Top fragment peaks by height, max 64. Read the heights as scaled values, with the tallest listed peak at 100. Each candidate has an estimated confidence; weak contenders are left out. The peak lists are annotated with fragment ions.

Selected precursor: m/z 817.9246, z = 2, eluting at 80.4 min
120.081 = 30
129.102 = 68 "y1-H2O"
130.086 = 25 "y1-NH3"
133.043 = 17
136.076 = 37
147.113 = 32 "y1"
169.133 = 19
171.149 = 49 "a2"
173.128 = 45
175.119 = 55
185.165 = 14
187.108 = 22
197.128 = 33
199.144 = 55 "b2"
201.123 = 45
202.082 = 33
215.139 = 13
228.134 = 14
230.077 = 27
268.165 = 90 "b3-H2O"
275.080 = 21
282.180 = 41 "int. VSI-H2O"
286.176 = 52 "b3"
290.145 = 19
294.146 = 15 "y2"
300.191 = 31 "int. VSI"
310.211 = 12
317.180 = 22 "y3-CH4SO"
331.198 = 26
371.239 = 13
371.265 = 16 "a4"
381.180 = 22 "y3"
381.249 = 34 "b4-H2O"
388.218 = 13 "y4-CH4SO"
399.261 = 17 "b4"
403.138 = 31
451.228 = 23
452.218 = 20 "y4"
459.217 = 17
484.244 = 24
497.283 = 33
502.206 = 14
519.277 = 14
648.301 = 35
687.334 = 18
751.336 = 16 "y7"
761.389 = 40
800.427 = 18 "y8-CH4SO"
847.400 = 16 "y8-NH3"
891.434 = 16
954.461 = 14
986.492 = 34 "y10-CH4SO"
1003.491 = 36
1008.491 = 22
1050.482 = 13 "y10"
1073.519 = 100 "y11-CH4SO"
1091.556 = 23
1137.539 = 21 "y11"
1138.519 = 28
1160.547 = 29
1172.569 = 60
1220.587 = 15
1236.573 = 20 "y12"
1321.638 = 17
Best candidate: VVSIVSGELNNAASM[Oxidation]K 99%
Matched intensity: 46%; Backbone bonds with an ion: 10 of 15; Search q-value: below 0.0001; Species: Schistosoma mansoni; Neutral mass: 1633.835 Da; Residues the ladder does not order: G7-L9, N10-A12

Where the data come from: Origin (species): Schistosoma mansoni. Sample conditions: material: male head; time: adult, 45 days after mouse infection; sex: male. Cleaved with trypsin.